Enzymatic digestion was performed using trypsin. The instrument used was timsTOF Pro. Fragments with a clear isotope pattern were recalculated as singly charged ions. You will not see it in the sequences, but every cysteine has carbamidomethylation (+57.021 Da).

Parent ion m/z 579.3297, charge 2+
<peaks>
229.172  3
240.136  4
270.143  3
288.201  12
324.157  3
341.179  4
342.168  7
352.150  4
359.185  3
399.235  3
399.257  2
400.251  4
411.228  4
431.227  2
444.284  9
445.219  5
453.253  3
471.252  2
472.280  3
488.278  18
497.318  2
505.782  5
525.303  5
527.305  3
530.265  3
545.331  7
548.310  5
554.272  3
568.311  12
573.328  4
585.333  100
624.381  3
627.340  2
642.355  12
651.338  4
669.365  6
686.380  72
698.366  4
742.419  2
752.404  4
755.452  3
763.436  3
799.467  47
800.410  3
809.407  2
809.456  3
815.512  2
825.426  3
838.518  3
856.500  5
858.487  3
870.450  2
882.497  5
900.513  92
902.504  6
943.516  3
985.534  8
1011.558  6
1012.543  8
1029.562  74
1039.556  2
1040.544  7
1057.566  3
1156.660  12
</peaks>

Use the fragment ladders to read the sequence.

Taking the precursor at m/z 579.3297 with its charge of 2+, we get a neutral mass of 1156.645 Da.

y ladder, starting at 19.018 for water plus a proton, read from the C-terminus:
y2 288.201: +269.183 = a gap that may be L/I + R (this step gives no order)
y4 488.278: +200.077 = a gap that may be A + E (this step gives no order)
y5 585.333: +97.055 = P
y6 686.380: +101.047 = T
y7 799.467: +113.087 = L/I
y8 900.513: +101.046 = T
y9 1029.562: +129.049 = E
From the final y ion to the whole peptide (MH+): 128.09 = K

Beginning at a proton (1.007), read the b ions from the N-terminus:
b(n) 472.280: +471.273 = residues not identified by this step
b(n) 573.328: +101.048 = T
b(n) 870.450: +297.122 = residues not identified by this step
From the last b ion up to MH+ less water: 269.19 = a gap that may be L/I + R (this step gives no order)

Combined: KETLTP[200.077 Da][269.183 Da]. These steps give only the mass of each gap. Any L could be I.

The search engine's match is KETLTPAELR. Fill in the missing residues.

200.077: AE, 200.080 by calculation
269.183: LR, 269.185 by calculation
Peptide mass: 1156.645 Da (calculated).

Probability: 0.99
Assigned peaks: 240.136 = b2-H2O, 270.143 = internal TPA, 288.201 = y2, 341.179 = b3-H2O, 342.168 = b3-NH3, 399.235 = y3-H2O, 444.284 = a4, 471.252 = y4-NH3, 472.280 = b4, 488.278 = y4, 545.331 = a5, 568.311 = y5-NH3, 573.328 = b5, 585.333 = y5, 669.365 = y6-NH3, 686.380 = y6, 799.467 = y7, 870.450 = b8, 882.497 = y8-H2O, 900.513 = y8, 1011.558 = y9-H2O, 1012.543 = y9-NH3, 1029.562 = y9